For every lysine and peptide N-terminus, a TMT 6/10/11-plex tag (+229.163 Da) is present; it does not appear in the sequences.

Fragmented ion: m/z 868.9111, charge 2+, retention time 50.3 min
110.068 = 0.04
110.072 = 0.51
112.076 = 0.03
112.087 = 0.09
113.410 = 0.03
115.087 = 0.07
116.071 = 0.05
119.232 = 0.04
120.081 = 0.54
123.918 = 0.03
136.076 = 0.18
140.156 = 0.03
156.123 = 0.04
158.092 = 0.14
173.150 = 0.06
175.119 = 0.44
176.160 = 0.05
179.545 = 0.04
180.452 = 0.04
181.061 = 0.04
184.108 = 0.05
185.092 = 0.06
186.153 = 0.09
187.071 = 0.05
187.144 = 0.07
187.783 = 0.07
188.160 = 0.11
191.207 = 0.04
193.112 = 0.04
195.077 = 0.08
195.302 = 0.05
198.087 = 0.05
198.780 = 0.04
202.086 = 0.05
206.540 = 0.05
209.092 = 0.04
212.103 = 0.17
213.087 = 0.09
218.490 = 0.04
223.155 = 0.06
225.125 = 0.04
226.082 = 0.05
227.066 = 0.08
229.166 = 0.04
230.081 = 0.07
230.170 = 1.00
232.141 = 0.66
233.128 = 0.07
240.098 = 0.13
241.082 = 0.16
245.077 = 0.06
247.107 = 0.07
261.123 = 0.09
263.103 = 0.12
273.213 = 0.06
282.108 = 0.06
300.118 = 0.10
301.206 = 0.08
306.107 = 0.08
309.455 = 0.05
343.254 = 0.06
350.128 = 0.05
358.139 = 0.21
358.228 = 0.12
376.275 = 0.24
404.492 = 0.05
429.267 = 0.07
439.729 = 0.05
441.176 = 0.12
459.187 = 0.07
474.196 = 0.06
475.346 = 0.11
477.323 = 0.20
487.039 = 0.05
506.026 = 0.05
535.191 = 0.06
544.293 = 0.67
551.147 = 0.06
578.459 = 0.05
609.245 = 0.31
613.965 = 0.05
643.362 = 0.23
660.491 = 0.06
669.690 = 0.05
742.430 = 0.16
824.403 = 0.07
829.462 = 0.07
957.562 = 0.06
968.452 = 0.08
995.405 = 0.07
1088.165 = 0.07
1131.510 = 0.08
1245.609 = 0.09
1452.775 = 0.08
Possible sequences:
  AGADVVSPSDMMDGR	0.99
PTMs: only the fixed ones; Monoisotopic mass: 1735.8072 Da; Bond coverage: 10 of 14; Neutral mass: 1735.808 Da; Order taken from the database: P8-D10, M11-D13
Identified fragments:
immonium R-NH3: 112.087
y1-NH3: 158.092
y1: 175.119
cleaved tag: 230.170
y2: 232.141
a1: 273.213
internal-PSD-H2O: 282.108
internal-PSD: 300.118
b1: 301.206
b2: 358.228
b3: 429.267
b4: 544.293
y5: 609.245
b5: 643.362
b6: 742.430
b7: 829.462

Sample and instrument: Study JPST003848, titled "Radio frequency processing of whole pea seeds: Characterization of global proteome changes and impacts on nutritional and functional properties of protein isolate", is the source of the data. Biological source: Lathyrus oleraceus subsp. oleraceus. Sample conditions: material: seed protein isolate. Protease used: trypsin. MS instrument: Q Exactive | fragmentation: HCD.